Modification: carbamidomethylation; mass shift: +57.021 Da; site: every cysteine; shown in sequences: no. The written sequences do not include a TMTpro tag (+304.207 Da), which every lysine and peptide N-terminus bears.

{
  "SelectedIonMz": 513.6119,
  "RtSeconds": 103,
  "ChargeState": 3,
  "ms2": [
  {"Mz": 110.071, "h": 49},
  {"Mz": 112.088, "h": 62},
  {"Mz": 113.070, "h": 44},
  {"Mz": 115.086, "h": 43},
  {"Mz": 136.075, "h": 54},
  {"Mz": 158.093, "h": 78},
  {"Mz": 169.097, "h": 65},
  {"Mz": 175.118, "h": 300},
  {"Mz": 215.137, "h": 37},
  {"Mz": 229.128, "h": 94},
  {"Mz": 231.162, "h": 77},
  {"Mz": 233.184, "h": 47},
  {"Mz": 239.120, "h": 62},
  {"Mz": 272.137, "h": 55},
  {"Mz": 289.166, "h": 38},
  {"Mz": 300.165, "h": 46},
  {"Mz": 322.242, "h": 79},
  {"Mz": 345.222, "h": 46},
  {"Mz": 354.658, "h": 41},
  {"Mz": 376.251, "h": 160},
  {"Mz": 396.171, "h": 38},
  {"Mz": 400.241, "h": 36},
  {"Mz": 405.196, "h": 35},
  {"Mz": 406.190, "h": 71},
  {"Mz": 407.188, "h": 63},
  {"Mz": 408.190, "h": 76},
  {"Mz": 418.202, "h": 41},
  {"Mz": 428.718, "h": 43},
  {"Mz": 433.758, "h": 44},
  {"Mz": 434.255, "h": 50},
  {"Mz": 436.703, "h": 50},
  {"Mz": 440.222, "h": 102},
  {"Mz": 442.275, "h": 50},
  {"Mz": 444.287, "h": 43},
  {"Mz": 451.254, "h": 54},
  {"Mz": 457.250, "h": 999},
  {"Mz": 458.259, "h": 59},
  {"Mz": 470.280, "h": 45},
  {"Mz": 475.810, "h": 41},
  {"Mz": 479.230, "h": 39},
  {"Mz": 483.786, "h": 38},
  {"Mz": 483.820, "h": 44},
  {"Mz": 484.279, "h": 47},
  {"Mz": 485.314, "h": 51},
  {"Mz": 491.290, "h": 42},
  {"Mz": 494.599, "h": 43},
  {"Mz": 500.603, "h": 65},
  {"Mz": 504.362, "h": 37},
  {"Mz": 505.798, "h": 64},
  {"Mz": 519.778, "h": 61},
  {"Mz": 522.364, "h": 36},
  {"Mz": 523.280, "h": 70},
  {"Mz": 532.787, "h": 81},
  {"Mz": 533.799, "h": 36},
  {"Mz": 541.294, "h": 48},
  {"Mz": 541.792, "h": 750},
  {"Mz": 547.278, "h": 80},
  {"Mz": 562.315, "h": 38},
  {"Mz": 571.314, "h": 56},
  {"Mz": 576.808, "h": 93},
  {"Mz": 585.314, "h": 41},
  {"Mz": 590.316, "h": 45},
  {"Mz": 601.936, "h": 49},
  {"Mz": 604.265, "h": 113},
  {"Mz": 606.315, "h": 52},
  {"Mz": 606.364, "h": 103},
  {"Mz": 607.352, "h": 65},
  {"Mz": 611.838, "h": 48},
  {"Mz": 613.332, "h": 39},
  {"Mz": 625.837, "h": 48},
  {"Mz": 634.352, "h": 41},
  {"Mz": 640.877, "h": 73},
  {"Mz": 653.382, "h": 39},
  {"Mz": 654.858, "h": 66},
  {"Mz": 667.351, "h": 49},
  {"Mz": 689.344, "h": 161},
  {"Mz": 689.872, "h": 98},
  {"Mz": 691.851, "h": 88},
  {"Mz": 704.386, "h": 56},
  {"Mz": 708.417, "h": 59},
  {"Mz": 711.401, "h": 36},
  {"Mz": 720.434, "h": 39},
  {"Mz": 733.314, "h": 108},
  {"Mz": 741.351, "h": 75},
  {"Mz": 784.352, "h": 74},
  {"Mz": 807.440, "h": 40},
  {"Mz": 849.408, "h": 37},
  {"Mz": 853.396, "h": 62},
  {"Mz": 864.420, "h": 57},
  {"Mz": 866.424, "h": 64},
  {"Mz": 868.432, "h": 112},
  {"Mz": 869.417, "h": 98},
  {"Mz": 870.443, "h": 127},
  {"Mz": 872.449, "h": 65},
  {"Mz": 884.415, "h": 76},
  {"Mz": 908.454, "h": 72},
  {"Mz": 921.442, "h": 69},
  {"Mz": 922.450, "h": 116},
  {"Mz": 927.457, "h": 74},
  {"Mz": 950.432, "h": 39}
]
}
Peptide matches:
1. RYIETDPANR, probability 0.99
Modifications: only the fixed ones
Elemental formula: C60[13C]7H108N18[15N]2O21
Theoretical neutral mass: 1537.8173 Da
Neutral mass: 1537.814 Da
Order taken from the database: Y2-E4
Matched peaks:
- y4, 457.250
- b6(2+), 541.792
- y1, 175.118
- b2-18, 606.364
- y4-17, 440.222
- y4(2+), 229.128
- b6-18(2+), 532.787
- y1-17, 158.093
- b1(2+), 231.162
- y7-18, 784.352
- b2-17, 607.352
- imm. R-17, 112.088
- y2-17, 272.137
- imm. Y, 136.075
- b8(2+), 625.837
- b5(2+), 484.279
- b7(2+), 590.316
- b4(2+), 433.758
- b3-17, 720.434

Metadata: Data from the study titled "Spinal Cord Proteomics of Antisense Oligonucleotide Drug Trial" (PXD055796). The sample was obtained from Homo sapiens. Experimental condition: run type: fraction series; material: spinal cord tissue; extract: high-pH reversed-phase peptide fraction; fraction: 58. Protein cleavage by trypsin. Note that the data were acquired on Orbitrap Astral with HCD fragmentation.